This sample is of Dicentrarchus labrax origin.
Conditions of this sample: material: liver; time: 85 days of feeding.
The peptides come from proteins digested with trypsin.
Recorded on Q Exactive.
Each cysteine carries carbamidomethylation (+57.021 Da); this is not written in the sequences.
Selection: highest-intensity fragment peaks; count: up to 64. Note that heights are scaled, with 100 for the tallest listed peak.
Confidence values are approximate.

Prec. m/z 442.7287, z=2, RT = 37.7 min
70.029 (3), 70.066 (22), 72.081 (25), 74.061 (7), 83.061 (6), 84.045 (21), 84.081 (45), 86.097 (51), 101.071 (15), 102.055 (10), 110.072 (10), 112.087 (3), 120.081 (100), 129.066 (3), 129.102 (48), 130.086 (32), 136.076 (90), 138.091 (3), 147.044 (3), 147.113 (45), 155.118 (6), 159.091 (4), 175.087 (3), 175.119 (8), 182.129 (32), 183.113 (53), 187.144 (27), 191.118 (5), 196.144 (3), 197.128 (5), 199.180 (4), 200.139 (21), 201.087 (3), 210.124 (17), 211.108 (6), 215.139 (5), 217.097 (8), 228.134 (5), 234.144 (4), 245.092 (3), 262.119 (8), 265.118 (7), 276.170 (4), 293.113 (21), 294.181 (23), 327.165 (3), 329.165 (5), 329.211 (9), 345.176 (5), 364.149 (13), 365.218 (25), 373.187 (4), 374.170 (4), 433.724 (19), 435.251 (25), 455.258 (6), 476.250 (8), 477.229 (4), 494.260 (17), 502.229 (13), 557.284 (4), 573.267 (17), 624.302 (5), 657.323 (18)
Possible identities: {"QVYEAFK": "secure, 98%"}
Mass error: -1.3 ppm
Explained intensity: 66%
Bonds covered: 5 of 6
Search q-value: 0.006
Protein's organism: Dicentrarchus labrax
Order not fixed by the main ion series: Q1-V2
Ion assignments:
F immonium	120.081
Y immonium	136.076
y1-18	129.102
y1	147.113
K-17 immonium	84.081
y1-17	130.086
y3	365.218
V immonium	72.081
y2	294.181
E-18 immonium	84.045
internal YE	293.113
a2	200.139
precursor-18^2	433.724
y5	657.323
b2-18	210.124
y4	494.260
b5-18	573.267
a1	101.071
b4-18	502.229
internal YEA	364.149
E immonium	102.055
y4-18	476.250
internal YE-28	265.118
b2-17	211.108
y5^2	329.165
b2	228.134
b3-18	373.187
y4-17	477.229
b3-17	374.170
y2-18	276.170
internal EA	201.087